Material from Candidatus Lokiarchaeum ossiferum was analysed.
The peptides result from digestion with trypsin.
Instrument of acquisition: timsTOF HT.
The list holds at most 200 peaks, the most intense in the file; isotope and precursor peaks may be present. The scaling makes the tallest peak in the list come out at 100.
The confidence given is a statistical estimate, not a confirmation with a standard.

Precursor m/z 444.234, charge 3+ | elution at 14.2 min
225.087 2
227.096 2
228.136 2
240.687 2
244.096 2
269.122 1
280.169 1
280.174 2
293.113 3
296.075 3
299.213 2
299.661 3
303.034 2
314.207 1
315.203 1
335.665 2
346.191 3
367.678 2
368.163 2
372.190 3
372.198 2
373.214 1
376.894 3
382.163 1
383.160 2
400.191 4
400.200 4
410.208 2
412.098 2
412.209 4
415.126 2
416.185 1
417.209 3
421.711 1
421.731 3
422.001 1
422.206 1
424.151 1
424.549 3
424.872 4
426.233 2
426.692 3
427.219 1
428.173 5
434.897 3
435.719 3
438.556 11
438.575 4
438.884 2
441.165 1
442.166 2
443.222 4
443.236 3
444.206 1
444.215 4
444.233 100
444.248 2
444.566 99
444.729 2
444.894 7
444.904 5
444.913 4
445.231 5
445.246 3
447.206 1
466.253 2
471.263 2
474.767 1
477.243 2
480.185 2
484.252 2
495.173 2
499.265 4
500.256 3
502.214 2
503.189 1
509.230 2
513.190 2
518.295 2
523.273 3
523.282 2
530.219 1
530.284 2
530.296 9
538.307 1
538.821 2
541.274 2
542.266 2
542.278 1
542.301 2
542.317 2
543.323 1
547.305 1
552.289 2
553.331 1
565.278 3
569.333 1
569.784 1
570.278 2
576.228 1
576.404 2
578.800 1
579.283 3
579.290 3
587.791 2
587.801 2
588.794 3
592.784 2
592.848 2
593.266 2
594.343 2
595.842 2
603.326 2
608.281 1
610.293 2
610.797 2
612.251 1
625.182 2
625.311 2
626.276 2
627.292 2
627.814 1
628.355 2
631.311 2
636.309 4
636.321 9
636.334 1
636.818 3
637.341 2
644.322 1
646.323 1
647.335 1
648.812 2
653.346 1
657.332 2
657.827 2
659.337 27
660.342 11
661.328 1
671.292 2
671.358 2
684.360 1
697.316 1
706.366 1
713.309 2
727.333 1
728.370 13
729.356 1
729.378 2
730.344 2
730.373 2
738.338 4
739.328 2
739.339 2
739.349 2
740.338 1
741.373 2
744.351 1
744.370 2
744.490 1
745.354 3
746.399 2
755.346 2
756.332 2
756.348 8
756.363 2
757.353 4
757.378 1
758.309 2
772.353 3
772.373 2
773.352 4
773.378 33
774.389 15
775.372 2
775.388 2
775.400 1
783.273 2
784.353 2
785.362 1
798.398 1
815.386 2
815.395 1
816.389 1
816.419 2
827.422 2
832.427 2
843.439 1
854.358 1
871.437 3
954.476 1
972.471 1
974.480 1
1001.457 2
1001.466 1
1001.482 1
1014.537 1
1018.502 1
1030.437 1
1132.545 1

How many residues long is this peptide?
Number of residues: 11.

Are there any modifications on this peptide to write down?
None.

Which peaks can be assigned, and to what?
y4++ at 280.17, y7 +SGE at 832.43, y8++ +V at 466.25, y9++ +N at 523.27, y10++ +E at 587.80, b3 +REN at 400.19, b4 +V at 499.27, b7 +SGE at 772.35, b8 +V at 871.44, b10++ +ER at 578.80, y4-NH3 at 542.30, y5-NH3 at 671.36, y6-NH3 at 728.37, y7-NH3 at 815.40, y10-NH3++ at 579.28, b2-NH3 at 269.12, b3-NH3 at 383.16, b6-H2O at 625.31, b7-NH3 at 755.35, b8-H2O++ at 427.22, b10-H2O++ at 569.78, b10-NH3++ at 570.28, a3 at 372.20, a7 at 744.37, a8 at 843.44, p-NH3+++ at 438.56, p+++ at 444.23, p+++ isotope at 444.57, p+++ 2nd isotope at 444.90, y6-NH3 isotope at 729.38

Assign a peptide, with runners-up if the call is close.
RENVSGEVERR
Estimated confidence: fairly high, 95%
Likely co-fragmented peptide: LNESQAPK (2+, m/z 443.73): b2 at 228.14, y3 at 315.20, y5 at 530.30, y6 at 659.34, y7 at 773.38